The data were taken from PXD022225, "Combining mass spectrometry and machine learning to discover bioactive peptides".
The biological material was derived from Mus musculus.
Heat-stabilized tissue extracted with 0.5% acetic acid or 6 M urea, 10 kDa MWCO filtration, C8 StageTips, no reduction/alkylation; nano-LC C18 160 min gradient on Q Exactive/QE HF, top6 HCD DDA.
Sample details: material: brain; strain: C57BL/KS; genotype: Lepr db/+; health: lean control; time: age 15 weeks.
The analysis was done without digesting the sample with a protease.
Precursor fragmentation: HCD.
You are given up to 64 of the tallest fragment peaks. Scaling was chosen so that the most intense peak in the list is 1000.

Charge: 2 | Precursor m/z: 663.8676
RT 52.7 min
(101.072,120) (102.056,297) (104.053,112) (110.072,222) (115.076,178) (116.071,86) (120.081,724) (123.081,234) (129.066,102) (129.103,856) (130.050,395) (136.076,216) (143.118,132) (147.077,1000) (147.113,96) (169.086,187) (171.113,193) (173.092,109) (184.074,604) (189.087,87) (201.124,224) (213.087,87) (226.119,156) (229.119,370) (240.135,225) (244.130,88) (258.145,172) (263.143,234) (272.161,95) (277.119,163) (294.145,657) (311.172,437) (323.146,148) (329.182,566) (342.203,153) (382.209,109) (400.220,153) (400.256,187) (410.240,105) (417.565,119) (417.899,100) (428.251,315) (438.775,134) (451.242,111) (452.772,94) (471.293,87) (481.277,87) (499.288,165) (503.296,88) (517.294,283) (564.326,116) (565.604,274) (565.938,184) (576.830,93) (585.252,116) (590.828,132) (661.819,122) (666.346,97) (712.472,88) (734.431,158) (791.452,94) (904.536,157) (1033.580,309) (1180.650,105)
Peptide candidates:
* AGGHKLGLGLEFQ (0.99)
Modifications: none
Molecular formula: C60H95N17O17
Calculated monoisotopic mass: 1325.7092 Da
Mass error: +8.6 ppm
Cleavages seen: 9 of 12
From protein: Non-selective voltage-gated ion channel VDAC1 (Vdac1, Q60932)
Protein positions: 283-295
Organism: Mus musculus
Observed mass: 1325.721 Da
Annotated peaks: 101.072 a2 | 102.056 Imm-E | 110.072 Imm-H | 120.081 Imm-F | 129.066 b2 | 130.050 y1-NH3 | 147.077 y1 | 277.119 y2-NH3 | 294.145 y2 | 323.146 b4 | 451.242 b5 | 452.772 b10(2+) | 517.294 b11(2+) | 564.326 b6 | 590.828 b12(2+) | 734.431 b8 | 791.452 b9 | 904.536 b10 | 1033.580 b11 | 1180.650 b12